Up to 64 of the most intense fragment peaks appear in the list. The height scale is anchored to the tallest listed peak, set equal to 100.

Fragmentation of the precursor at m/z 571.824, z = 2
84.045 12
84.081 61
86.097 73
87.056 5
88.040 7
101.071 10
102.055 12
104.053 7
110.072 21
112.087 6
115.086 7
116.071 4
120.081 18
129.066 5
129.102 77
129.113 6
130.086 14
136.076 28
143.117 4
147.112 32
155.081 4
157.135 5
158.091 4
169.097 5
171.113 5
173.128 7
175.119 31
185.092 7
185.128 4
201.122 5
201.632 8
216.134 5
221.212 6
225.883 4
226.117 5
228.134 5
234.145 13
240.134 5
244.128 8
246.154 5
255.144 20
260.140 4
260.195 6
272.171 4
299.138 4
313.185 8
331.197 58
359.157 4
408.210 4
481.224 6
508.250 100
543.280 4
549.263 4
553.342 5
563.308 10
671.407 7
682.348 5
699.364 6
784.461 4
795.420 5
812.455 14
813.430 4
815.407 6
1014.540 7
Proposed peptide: KDDINLLPSK
Reliability: 99%
Monoisotopic mass: 1141.6343 Da
Explained intensity: 50%
Protein match: Targeting protein for Xklp2 (TPX2, Q9ULW0)
Location: 348-357
Protein's organism: Homo sapiens
Labelled peaks: K-NH3 immonium = 84.081; L/I immonium = 86.097; N immonium = 87.056; D immonium = 88.040; y1-H2O = 129.102; y1-NH3 = 130.086; y1 = 147.112; a2 = 216.134; b2-H2O = 226.117; y2 = 234.145; b2 = 244.128; y3-H2O = 313.185; y3 = 331.197; b3 = 359.157; p-NH3++ = 563.308; y6 = 671.407; b6-NH3 = 682.348; b6 = 699.364; b7-NH3 = 795.420; b7 = 812.455; y9 = 1014.540

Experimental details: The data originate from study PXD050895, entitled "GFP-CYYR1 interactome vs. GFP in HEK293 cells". Sample from Homo sapiens. Conditions of this sample: strain: HEK293; material: cell lysate; extract: GFP-Trap affinity pull-down. The peptides come from proteins digested with trypsin. MS instrument: Q Exactive HF-X | fragmentation: HCD.